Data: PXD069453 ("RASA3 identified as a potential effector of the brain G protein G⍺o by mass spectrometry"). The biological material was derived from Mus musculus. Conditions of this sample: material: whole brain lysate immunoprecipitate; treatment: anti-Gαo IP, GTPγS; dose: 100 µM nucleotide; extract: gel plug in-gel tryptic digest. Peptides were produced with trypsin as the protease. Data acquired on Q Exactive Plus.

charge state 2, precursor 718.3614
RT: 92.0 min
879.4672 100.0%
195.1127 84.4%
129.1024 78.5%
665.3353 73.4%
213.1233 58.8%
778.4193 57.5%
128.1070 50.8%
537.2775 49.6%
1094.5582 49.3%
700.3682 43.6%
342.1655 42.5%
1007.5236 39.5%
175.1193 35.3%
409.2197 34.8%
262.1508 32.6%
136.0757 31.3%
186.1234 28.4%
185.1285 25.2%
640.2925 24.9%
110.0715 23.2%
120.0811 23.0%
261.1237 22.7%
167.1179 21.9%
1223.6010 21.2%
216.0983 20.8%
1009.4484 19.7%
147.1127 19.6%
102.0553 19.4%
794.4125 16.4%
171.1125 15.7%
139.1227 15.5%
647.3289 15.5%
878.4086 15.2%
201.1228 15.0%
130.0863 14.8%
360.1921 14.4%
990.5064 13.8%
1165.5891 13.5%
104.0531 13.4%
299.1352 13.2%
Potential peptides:
  [Acetyl]-LGESQTLQQFSR (85%)
Molecular formula: C61H98N18O22 | Precursor error: -1.4 ppm | Neutral mass: 1434.708 Da | Residues the ladder does not order: L1-G2
Fragment annotation:
879.4672 100.0% y7
195.1127 84.4% b2-H2O
129.1024 78.5% ?
665.3353 73.4% y5
213.1233 58.8% b2
778.4193 57.5% y6
128.1070 50.8% a1
537.2775 49.6% y4
1094.5582 49.3% y9
700.3682 43.6% ?
342.1655 42.5% b3
1007.5236 39.5% y8
175.1193 35.3% y1
409.2197 34.8% y3
262.1508 32.6% y2
136.0757 31.3% ?
186.1234 28.4% ?
185.1285 25.2% a2
640.2925 24.9% b6-H2O
110.0715 23.2% ?
120.0811 23.0% immonium F
261.1237 22.7% ?
167.1179 21.9% ?
1223.6010 21.2% y10
216.0983 20.8% int. SQ
1009.4484 19.7% ?
147.1127 19.6% ?
102.0553 19.4% immonium E
794.4125 16.4% ?
171.1125 15.7% ?
139.1227 15.5% ?
647.3289 15.5% y5-H2O
878.4086 15.2% ?
201.1228 15.0% ?
130.0863 14.8% ?
360.1921 14.4% ?
990.5064 13.8% y8-NH3
1165.5891 13.5% ?
104.0531 13.4% ?
299.1352 13.2% ?